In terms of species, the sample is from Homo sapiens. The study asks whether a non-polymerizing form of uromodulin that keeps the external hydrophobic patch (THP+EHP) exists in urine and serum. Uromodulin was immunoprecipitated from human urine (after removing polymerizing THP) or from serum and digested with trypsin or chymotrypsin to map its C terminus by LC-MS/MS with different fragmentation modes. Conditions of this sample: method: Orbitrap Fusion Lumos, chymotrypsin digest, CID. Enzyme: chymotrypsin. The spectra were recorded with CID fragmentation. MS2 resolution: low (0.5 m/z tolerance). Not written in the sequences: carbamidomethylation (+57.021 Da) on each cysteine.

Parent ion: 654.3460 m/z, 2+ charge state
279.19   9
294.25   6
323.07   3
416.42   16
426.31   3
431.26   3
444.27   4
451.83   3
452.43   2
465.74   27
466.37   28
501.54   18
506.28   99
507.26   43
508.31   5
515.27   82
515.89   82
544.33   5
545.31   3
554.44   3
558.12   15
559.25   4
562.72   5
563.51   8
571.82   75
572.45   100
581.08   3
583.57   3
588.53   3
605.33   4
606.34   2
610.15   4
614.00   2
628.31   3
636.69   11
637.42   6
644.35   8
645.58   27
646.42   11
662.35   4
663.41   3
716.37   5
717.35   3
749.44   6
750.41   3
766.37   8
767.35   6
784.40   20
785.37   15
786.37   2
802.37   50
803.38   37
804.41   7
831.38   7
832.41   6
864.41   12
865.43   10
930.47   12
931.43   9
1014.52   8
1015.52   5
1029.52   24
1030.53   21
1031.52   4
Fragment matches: 279.19 [y2]; 1014.52 [y9]; 294.25 [b2]; 431.26 [b3]; 544.33 [b4]; 716.37 [b6]; 831.38 [b7]; 416.42 [b7^2]; 930.47 [b8]; 465.74 [b8^2]; 1029.52 [b9]; 515.27 [b9^2]; 571.82 [b10^2]; 645.58 [precursor-H2O^2]; 931.43 [b8+i]; 1015.52 [y9+i]
Sequences that fit:
* RHHLGDDVVLF (99%)
PTMs: none; Calculated mass: 1306.6782 Da; Error: -0.6 ppm; Share of listed intensity explained: 31%; Cleavages seen: 8 of 10; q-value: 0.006; Observed mass: 1306.677 Da